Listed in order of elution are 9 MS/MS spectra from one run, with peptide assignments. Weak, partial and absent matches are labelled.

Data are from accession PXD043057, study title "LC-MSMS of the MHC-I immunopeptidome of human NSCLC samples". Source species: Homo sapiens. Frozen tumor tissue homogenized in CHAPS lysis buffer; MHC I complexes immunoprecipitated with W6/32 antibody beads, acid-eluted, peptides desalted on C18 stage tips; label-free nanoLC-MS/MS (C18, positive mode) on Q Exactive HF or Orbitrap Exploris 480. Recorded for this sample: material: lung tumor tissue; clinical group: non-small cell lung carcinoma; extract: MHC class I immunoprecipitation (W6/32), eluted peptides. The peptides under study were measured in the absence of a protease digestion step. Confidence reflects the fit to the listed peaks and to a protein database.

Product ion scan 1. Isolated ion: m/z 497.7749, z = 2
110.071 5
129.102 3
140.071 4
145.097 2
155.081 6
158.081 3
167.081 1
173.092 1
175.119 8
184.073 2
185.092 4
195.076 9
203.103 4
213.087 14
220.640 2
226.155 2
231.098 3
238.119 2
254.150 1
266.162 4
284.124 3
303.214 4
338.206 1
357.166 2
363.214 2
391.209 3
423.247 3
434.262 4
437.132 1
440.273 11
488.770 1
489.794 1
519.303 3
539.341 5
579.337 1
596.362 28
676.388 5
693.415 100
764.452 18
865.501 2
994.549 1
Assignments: [(693.415, "y6+"), (596.362, "y5+"), (764.452, "y7+"), (213.087, "b2-H2O+"), (440.273, "y3+"), (175.119, "y1+"), (155.081, "internal PG"), (539.341, "y4+"), (676.388, "y6-NH3+"), (110.071, "imm(H)"), (303.214, "y2+"), (203.103, "a2+"), (266.162, "internal HK"), (423.247, "y3-NH3+"), (284.124, "b3-H2O+"), (231.098, "b2+"), (391.209, "internal PGVH"), (519.303, "internal PGVHK"), (145.097, "internal TA-CO"), (865.501, "y8+"), (488.770, "p-H2O++"), (579.337, "y5-NH3+"), (994.549, "p+"), (254.150, "internal PGV"), (173.092, "internal TA")]
ID: ETAPGVHKR
Conf.: 0.99
Modified residues: none; Molecular formula: C42H71N15O13; Monoisotopic mass: 993.5356 Da; Mass error: -0.3 ppm; Protein's organism: Homo sapiens

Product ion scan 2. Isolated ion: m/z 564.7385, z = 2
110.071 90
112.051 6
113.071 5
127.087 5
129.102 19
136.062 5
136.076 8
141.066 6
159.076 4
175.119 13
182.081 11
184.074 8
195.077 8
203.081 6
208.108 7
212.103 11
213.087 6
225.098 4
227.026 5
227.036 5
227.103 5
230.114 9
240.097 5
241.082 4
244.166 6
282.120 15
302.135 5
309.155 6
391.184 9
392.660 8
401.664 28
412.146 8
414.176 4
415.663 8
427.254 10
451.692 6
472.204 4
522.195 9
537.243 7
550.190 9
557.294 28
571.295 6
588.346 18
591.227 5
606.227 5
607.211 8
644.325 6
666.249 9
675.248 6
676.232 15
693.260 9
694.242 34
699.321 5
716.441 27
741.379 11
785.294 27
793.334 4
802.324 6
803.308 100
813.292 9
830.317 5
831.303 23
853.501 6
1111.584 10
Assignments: [(110.071, "imm(H)"), (694.242, "b7-NH3+"), (831.303, "b8-NH3+"), (282.120, "internal HGS"), (182.081, "y1+"), (693.260, "b7-H2O+"), (230.114, "a2+"), (550.190, "b5-NH3+"), (415.663, "b8-H2O++"), (136.076, "imm(Y)"), (412.146, "b4-H2O+"), (607.211, "b6-NH3+"), (830.317, "b8-H2O+"), (606.227, "b6-H2O+"), (240.097, "b2-H2O+"), (699.321, "y6+"), (241.082, "b2-NH3+")]
ID: QEGDHGSHVY
Conf.: 0.60
Another precursor seems to contribute: EFHKQITAR (2+), giving y1+ 175.119, b3+ 414.176, y5+ 588.346, y6+ 716.441, y7+ 853.501

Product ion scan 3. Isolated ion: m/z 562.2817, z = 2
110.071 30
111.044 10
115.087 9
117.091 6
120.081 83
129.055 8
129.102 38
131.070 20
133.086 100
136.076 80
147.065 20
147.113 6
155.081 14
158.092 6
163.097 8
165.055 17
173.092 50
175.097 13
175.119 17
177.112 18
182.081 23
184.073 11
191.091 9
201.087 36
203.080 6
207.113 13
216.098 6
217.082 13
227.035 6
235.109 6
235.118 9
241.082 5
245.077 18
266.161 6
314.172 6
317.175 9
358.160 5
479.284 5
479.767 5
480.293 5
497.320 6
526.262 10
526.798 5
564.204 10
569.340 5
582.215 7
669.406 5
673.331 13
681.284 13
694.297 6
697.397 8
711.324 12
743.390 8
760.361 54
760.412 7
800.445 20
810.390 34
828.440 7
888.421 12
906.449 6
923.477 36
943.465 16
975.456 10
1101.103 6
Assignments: [(136.076, "imm(Y)"), (173.092, "a2+"), (201.087, "b2+"), (923.477, "y7+"), (810.390, "y6+"), (182.081, "y1+"), (800.445, "a7+"), (711.324, "y5+"), (697.397, "b6+"), (828.440, "b7+"), (694.297, "y5-NH3+"), (497.320, "internal IVRQ"), (906.449, "y7-NH3+"), (314.172, "b3+"), (669.406, "a6+"), (569.340, "b5+")]
ID: AEIVRQMNY
Conf.: 0.99
Modified residues: none; Molecular formula: C48H78N14O15S; Monoisotopic mass: 1122.5492 Da; Mass error: -0.3 ppm
Another precursor seems to contribute: FSQSFYTSR (2+), giving y1+ 175.119, b2+ 235.109, y4+ 526.262, y5+ 673.331, y6+ 760.361, y7+ 888.421, y8+ 975.456

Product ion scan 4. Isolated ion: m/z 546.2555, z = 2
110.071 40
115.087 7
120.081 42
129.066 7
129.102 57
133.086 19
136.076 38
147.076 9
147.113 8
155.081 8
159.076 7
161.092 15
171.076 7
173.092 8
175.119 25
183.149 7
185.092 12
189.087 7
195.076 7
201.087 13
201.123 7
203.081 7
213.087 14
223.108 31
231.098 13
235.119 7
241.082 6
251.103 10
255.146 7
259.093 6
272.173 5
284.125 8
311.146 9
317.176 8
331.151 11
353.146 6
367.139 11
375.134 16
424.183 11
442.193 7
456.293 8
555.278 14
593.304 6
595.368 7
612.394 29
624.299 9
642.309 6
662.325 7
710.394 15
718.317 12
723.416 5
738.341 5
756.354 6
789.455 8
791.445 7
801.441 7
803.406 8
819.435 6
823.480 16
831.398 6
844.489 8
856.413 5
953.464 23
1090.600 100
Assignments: [(555.278, "b6+"), (213.087, "b2+"), (185.092, "a2+"), (424.183, "b5-H2O+"), (624.299, "b7-H2O+"), (284.125, "b3+"), (195.076, "b2-H2O+"), (442.193, "b5+"), (642.309, "b7+"), (756.354, "b8+"), (353.146, "b4-H2O+"), (738.341, "b8-H2O+")]
ID: DPASALSNM(+15.99)VA
Conf.: 0.90
Modified residues: oxidation on M9; Molecular formula: C44H74N12O18S; Monoisotopic mass: 1090.4965 Da; Mass error: -0.0 ppm; Protein's organism: Homo sapiens

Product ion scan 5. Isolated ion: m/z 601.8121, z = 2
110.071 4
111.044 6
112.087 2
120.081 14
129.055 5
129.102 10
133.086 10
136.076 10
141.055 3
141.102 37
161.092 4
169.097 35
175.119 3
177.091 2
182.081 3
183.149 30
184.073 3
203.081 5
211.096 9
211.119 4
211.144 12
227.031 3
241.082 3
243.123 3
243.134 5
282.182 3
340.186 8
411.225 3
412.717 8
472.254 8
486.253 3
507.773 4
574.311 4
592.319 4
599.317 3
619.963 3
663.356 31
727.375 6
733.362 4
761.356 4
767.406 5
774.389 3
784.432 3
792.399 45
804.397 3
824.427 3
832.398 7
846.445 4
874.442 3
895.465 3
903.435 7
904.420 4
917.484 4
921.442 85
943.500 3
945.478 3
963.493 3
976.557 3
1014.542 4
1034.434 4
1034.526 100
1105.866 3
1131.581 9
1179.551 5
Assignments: [(1034.526, "y9+"), (921.442, "y8+"), (792.399, "y7+"), (141.102, "a2+"), (169.097, "b2+"), (663.356, "y6+"), (183.149, "internal PL-CO"), (120.081, "imm(F)"), (211.144, "internal PL"), (1131.581, "y10+"), (340.186, "internal PLE"), (903.435, "y8-H2O+"), (243.134, "internal LE"), (767.406, "b7+"), (161.092, "y2+"), (592.319, "y5+"), (904.420, "y8-NH3+"), (411.225, "b4+"), (895.465, "b8+"), (282.182, "b3+"), (774.389, "y7-H2O+"), (112.087, "imm(R-NH3)")]
ID: APLEEARQFAA
Conf.: 0.99
Modified residues: none; Molecular formula: C53H83N15O17; Monoisotopic mass: 1201.6091 Da; Mass error: +0.4 ppm; Protein's organism: Homo sapiens

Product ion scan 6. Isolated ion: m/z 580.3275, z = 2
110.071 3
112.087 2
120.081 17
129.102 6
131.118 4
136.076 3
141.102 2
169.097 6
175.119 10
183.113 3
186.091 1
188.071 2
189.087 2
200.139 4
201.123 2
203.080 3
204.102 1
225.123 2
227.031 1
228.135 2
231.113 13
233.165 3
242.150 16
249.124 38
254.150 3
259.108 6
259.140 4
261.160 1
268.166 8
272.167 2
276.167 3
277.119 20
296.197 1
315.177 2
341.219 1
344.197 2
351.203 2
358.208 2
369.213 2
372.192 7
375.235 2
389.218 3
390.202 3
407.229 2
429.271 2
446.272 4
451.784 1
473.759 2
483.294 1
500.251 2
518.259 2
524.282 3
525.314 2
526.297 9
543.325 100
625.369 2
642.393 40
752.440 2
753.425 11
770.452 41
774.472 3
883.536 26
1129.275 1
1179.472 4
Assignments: [(543.325, "y5+"), (770.452, "y7+"), (642.393, "y6+"), (249.124, "a2+"), (883.536, "y8+"), (277.119, "b2+"), (120.081, "imm(F)"), (242.150, "internal LQ"), (753.425, "y7-NH3+"), (175.119, "y1+"), (526.297, "y5-NH3+"), (268.166, "internal VPA"), (372.192, "b3-H2O+"), (169.097, "internal PA"), (259.108, "b2-H2O+"), (200.139, "internal QV-CO"), (446.272, "y4+"), (259.140, "y2-NH3+"), (389.218, "internal FLQ"), (183.113, "internal VT-H2O"), (390.202, "b3+"), (276.167, "y2+"), (233.165, "internal FL-CO"), (358.208, "y3-NH3+"), (752.440, "y7-H2O+"), (525.314, "y5-H2O+"), (625.369, "y6-NH3+"), (141.102, "internal PA-CO"), (375.235, "y3+"), (272.167, "y5++"), (228.135, "internal QV"), (201.123, "internal VT"), (112.087, "imm(R-NH3)"), (369.213, "internal PAVT"), (518.259, "b4+"), (500.251, "b4-H2O+"), (261.160, "internal FL"), (341.219, "internal LQV")]
ID: EFLQVPAVTR
Conf.: 0.99
Modified residues: none; Molecular formula: C53H86N14O15; Monoisotopic mass: 1158.6397 Da; Mass error: +0.6 ppm; Protein's organism: Homo sapiens

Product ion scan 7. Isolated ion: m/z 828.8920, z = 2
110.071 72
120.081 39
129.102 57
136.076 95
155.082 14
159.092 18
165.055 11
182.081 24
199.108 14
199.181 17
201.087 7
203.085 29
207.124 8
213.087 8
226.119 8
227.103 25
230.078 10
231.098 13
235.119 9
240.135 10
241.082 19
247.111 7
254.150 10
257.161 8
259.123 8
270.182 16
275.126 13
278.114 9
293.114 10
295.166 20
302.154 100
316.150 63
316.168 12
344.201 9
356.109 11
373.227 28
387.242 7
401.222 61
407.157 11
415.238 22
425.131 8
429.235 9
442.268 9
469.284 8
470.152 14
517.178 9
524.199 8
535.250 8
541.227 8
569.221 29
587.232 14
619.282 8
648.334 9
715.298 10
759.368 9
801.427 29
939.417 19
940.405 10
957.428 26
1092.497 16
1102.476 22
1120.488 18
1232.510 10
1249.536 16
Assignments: [(136.076, "imm(Y)"), (569.221, "b5-H2O+"), (957.428, "b8+"), (182.081, "y1+"), (1102.476, "b9-H2O+"), (295.166, "y2+"), (939.417, "b8-H2O+"), (241.082, "b2-H2O+"), (1120.488, "b9+"), (1249.536, "b10+"), (1092.497, "a9+"), (587.232, "b5+"), (470.152, "b4-H2O+"), (231.098, "a2+"), (356.109, "b3-H2O+"), (407.157, "internal NYE"), (940.405, "b8-NH3+"), (1232.510, "b10-NH3+"), (535.250, "internal KNYE")]
ID: EEDNVQKNYELLY
Conf.: 0.99
Modified residues: none; Molecular formula: C73H109N17O27; Monoisotopic mass: 1655.7679 Da; Mass error: +0.9 ppm; Protein's organism: Homo sapiens

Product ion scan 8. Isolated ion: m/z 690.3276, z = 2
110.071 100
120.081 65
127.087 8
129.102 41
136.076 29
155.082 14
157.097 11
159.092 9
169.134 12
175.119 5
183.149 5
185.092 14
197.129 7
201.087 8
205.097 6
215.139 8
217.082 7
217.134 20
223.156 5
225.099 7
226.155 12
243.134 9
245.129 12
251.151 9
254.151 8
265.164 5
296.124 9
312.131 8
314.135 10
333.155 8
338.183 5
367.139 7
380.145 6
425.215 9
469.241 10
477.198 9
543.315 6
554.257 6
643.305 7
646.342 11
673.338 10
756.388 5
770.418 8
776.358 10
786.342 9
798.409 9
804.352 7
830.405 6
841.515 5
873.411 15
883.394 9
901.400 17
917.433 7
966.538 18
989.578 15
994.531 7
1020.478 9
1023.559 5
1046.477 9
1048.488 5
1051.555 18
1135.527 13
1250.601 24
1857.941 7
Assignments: [(110.071, "imm(H)"), (120.081, "imm(F)"), (136.076, "imm(Y)"), (217.134, "a2+"), (1135.527, "y10+"), (245.129, "b2+"), (469.241, "y4+"), (314.135, "internal PSE"), (425.215, "internal LSSH"), (477.198, "internal PSEY"), (296.124, "internal PSE-H2O"), (201.087, "y2-H2O+"), (312.131, "internal SSH"), (643.305, "y6+"), (380.145, "internal SEY"), (756.388, "y7+"), (338.183, "internal SHL")]
ID: FPSEYLSSHLEA
Conf.: 0.90
Modified residues: none; Molecular formula: C63H90N14O21; Monoisotopic mass: 1378.6405 Da; Mass error: +0.1 ppm; Protein's organism: Homo sapiens

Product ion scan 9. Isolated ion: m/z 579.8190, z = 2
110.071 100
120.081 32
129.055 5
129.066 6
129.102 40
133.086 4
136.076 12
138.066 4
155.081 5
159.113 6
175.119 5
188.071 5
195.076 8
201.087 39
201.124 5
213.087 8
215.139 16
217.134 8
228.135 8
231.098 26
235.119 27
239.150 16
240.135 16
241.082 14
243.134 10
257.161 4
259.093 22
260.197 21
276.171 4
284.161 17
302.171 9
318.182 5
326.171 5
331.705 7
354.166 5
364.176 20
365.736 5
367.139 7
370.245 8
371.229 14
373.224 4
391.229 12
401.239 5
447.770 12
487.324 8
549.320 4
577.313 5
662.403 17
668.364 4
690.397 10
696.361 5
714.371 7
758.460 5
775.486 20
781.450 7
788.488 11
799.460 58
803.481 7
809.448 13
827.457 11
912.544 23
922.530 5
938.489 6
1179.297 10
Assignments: [(110.071, "imm(H)"), (799.460, "a7+"), (201.087, "y2-H2O+"), (120.081, "imm(F)"), (235.119, "b2+"), (364.176, "b3-H2O+"), (284.161, "b5++"), (809.448, "b7-H2O+"), (827.457, "b7+"), (690.397, "internal PFKGFL"), (714.371, "b6+"), (922.530, "b8-H2O+"), (318.182, "internal GFL"), (696.361, "b6-H2O+"), (577.313, "internal PFKGF"), (373.224, "internal PFK")]
ID: HPFKGFLLEA
Conf.: 0.90
Modified residues: none; Molecular formula: C57H83N13O13; Monoisotopic mass: 1157.6233 Da; Mass error: +0.1 ppm; Protein's organism: Homo sapiens